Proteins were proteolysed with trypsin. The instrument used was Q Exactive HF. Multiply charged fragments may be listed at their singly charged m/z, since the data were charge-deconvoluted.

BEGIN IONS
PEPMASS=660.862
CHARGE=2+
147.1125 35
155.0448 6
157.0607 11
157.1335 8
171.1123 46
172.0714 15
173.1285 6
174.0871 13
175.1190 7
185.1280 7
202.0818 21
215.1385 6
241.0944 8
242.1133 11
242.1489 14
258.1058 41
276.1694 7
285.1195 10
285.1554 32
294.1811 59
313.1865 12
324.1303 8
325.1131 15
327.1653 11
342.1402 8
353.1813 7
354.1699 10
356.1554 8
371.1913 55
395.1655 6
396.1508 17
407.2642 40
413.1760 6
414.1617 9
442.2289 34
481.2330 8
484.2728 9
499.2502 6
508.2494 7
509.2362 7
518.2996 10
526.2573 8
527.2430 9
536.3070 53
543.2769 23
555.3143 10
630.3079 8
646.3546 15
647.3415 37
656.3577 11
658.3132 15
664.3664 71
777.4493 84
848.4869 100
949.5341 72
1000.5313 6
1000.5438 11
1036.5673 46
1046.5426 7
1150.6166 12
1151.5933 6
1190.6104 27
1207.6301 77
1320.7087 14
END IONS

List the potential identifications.
1. GLELERSELFK (85%)
2. GLELRESELFK (10%)

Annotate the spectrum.
y1 = 147.11, b2 = 171.11, y2-H2O = 276.17, y2 = 294.18, y3 = 407.26, y4-H2O = 518.30, y4 = 536.31, y9 = 1150.62, p = 1320.71

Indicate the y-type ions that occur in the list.
y1, y2, y3, y4 and y9.

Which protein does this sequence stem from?
Histone-lysine N-methyltransferase ASH1L (ASH1L, Q9NR48), residues 733 to 743.

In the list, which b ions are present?
b2.

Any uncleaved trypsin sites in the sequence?
1, namely after R6.